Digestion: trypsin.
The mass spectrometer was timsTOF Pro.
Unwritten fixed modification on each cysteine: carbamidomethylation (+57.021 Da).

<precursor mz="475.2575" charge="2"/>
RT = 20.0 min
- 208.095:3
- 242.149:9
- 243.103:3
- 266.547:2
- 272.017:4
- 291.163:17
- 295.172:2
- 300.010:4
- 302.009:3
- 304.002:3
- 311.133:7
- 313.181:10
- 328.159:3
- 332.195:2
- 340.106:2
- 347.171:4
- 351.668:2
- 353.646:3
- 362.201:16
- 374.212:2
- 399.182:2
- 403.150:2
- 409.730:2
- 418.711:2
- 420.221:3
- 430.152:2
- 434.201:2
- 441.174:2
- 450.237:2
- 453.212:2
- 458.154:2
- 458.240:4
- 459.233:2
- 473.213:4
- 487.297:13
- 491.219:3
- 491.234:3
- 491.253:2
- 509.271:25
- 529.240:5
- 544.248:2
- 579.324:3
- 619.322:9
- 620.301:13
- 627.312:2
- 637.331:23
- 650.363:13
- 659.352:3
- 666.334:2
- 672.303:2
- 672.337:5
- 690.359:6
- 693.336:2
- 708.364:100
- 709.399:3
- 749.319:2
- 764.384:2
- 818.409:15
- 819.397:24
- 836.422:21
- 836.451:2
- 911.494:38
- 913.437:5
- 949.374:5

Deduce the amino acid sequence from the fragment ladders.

Neutral precursor mass: 948.500 Da, from m/z 475.2575 at charge 2+.

Stepping through the y ions from the C-terminus, beginning from water plus a proton (19.018):
y(n) 291.163: +272.145 = an unresolved gap
y(n) 362.201: +71.038 = A
y(n) 509.271: +147.070 = F
y(n) 637.331: +128.060 = Q
y(n) 708.364: +71.033 = A
y(n) 836.422: +128.058 = Q
Step from the final y ion to the whole peptide (MH+): 113.09 = L/I

b ions, from the N-terminus, starting at a proton (1.007):
b2 242.149: +241.142 = tentatively L/I + Q, order unknown
b(n) 659.352: +417.203 = an unresolved gap
From the last b ion to the whole peptide (MH+ - H2O): 272.15 = an unresolved gap

Result: LQAQFA<272.145>, incomplete where a mass is shown. Read L as L or I.

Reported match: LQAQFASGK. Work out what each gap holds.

272.145: SGK, 272.148 by calculation
Whole peptide: calculated 948.503 Da, measured 948.500.

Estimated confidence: very high
Peaks accounted for: b2 242.149; y3 291.163; b3-18 295.172; int QAQ 328.159; int AQF 347.171; y4 362.201; y8^2 418.711; int QFAS 434.201; y5-18 491.253; y5 509.271; y6-18 619.322; y6-17 620.301; y6 637.331; b6 659.352; y7-18 690.359; y7 708.364; y8-18 818.409; y8-17 819.397; y8 836.422